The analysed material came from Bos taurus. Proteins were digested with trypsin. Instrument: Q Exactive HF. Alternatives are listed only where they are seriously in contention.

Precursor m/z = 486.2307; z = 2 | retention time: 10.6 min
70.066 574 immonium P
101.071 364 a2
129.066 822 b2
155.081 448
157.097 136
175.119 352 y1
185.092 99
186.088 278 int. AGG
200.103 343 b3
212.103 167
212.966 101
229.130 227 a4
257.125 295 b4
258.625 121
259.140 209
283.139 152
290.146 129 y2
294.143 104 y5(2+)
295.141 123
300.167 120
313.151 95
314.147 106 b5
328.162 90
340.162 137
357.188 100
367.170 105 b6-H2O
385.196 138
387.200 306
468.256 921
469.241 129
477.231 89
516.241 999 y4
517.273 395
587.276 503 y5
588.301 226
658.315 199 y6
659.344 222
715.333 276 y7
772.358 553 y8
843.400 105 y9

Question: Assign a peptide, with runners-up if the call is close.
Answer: GAAGGAAPEDR - 0.99

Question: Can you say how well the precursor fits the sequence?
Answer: Calculation gives m/z 486.2307, hence an error of 0.0 ppm.

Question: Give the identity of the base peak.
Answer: For m/z 516.241, the assignment is y4: the last 4 residues (PEDR), charge 1+.

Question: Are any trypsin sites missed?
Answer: No missed sites.

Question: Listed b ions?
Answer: b2, b3, b4 and b5.